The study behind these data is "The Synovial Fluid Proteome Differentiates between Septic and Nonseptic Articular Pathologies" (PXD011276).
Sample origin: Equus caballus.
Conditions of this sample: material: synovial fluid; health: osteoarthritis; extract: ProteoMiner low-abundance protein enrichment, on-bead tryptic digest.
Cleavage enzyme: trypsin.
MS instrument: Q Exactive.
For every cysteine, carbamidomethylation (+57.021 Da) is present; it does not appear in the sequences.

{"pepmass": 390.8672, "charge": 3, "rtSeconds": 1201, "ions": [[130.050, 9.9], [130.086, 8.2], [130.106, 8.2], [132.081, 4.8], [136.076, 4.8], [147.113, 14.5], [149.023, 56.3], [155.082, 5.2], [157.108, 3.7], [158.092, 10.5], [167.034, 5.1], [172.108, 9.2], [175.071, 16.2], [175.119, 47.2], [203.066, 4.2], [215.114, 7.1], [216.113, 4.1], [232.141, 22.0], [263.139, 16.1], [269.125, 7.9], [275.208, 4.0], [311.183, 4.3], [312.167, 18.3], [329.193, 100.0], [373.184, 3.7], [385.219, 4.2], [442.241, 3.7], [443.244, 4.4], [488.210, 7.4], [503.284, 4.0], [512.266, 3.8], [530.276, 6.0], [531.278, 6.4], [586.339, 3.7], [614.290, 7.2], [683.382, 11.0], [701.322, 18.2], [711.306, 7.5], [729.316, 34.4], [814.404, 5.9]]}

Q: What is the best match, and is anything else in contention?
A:
1) DSERPSGIPGR	firm, 99%

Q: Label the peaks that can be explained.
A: 155.082 internal-PG; 157.108 y1-H2O; 158.092 y1-NH3; 175.071 a2; 175.119 y1; 203.066 b2; 215.114 y2-NH3; 232.141 y2; 311.183 y3-H2O; 312.167 y3-NH3; 329.193 y3; 373.184 internal-SER; 488.210 b4; 683.382 y7; 701.322 a7; 711.306 b7-H2O; 729.316 b7

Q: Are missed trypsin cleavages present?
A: None were missed.